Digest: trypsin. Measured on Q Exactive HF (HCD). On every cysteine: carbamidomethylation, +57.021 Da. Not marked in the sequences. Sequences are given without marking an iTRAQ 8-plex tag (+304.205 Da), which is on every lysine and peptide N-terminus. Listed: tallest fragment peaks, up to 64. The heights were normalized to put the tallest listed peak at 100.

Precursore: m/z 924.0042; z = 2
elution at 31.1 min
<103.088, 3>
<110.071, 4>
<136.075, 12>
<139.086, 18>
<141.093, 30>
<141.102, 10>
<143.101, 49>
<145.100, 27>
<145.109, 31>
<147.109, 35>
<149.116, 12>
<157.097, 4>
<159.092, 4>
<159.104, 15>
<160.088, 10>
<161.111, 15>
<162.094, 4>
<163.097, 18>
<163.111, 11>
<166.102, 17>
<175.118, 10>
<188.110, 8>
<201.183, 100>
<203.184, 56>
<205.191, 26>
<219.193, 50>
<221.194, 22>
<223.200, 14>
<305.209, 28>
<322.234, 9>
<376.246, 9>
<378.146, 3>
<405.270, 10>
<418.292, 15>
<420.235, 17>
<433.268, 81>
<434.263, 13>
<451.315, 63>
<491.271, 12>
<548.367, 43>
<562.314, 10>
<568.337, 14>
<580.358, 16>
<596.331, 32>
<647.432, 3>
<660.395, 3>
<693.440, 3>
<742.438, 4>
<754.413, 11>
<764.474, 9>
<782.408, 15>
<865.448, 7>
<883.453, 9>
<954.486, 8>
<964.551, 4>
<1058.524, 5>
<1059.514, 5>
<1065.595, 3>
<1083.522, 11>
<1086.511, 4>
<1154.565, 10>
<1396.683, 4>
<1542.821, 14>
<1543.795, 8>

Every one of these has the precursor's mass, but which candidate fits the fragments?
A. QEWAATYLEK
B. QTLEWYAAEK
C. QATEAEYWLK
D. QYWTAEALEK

D
Matched b and y ions per candidate: 7 for A, 4 for B, 3 for C and 14 for D.

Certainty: near certain
Ions assigned: 136.075 (imm Y), 159.092 (imm W), 305.209 (tag ion), 405.270 (a1), 433.268 (b1), 451.315 (y1), 568.337 (a2), 580.358 (y2), 596.331 (b2), 693.440 (y3), 754.413 (a3), 764.474 (y4), 782.408 (b3), 865.448 (b4-H2O), 883.453 (b4), 954.486 (b5), 964.551 (y6), 1065.595 (y7), 1083.522 (b6), 1154.565 (b7), 1396.683 (b9)